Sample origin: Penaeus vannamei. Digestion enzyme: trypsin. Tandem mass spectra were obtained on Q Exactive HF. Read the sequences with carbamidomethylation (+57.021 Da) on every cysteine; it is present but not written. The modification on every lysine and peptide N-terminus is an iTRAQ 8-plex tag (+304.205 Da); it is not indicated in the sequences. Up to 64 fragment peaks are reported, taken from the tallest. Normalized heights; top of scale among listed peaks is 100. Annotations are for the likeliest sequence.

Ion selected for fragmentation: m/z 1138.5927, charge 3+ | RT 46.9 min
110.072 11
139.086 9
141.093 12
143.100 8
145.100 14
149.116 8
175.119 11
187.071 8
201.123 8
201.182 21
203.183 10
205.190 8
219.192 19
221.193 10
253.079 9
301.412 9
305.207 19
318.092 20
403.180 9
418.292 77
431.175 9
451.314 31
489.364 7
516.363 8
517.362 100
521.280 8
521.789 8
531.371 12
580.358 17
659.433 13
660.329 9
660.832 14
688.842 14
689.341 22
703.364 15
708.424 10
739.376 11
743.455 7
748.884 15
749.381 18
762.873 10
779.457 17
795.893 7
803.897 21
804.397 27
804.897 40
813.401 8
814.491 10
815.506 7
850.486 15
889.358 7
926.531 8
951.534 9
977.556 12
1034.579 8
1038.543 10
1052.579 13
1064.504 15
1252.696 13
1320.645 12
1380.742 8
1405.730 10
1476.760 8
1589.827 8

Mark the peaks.
187.071: internal EG | 201.123: internal LS | 418.292: b1 | 451.314: y1 | 489.364: a2 | 517.362: b2 | 580.358: y2 | 708.424: y3 | 743.455: b4 | 779.457: y4 | 814.491: b5 | 850.486: y5 | 951.534: y6 | 977.556: b6 | 1034.579: b7 | 1052.579: y7 | 1252.696: y9 | 1380.742: y11 | 1405.730: b10 | 1476.760: b11 | 1589.827: b12

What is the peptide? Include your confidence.
LVPEAYGNQEALEEGEGALSTTAAQEK, probability 0.99